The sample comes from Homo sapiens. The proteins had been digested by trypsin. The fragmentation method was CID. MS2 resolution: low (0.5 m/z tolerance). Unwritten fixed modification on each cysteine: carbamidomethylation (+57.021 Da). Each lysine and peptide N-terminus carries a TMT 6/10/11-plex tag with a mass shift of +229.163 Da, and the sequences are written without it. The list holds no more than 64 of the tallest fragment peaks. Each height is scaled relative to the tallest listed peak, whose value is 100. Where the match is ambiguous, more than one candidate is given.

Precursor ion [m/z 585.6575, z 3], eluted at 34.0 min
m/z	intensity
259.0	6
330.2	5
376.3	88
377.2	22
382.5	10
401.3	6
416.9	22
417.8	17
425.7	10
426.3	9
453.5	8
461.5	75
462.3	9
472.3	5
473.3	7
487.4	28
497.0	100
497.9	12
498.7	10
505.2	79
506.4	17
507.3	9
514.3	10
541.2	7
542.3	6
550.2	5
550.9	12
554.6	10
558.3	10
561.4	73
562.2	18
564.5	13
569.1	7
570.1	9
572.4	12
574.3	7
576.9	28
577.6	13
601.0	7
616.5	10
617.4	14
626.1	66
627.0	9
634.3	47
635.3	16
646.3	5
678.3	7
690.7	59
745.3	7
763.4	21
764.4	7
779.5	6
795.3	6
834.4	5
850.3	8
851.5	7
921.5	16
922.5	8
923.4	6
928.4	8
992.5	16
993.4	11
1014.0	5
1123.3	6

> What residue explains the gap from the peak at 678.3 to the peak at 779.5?
Observed difference: 101.2. Matching residue: threonine (T). Residue mass: 101.0.

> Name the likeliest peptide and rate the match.
SFTLTAAAEEEK
Probability: 0.99

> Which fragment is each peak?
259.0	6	?
330.2	5	?
376.3	88	y1
377.2	22	y1 isotope
382.5	10	?
401.3	6	?
416.9	22	b6-18^2+
417.8	17	?
425.7	10	b6^2+
426.3	9	?
453.5	8	?
461.5	75	b7^2+
462.3	9	?
472.3	5	?
473.3	7	?
487.4	28	?
497.0	100	b8^2+
497.9	12	?
498.7	10	?
505.2	79	y2
506.4	17	y2 isotope
507.3	9	?
514.3	10	?
541.2	7	?
542.3	6	?
550.2	5	?
550.9	12	?
554.6	10	?
558.3	10	?
561.4	73	b9^2+
562.2	18	?
564.5	13	?
569.1	7	?
570.1	9	?
572.4	12	?
574.3	7	?
576.9	28	?
577.6	13	?
601.0	7	?
616.5	10	?
617.4	14	?
626.1	66	b10^2+
627.0	9	?
634.3	47	y3
635.3	16	y3 isotope
646.3	5	y10^2+
678.3	7	b4
690.7	59	b11^2+
745.3	7	y4-18
763.4	21	y4
764.4	7	y4 isotope
779.5	6	b5
795.3	6	?
834.4	5	y5
850.3	8	b6
851.5	7	?
921.5	16	b7
922.5	8	b7 isotope
923.4	6	?
928.4	8	?
992.5	16	b8
993.4	11	b8 isotope
1014.0	5	?
1123.3	6	?

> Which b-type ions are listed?
b4, b5, b6, b7, b8, b9, b10 and b11.

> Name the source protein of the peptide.
A-kinase anchor protein 12 (AKAP12, Q02952), residues 1418 to 1429.

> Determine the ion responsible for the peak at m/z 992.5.
That peak, m/z 992.5, is b8: the first 8 residues (SFTLTAAA), charge 1+.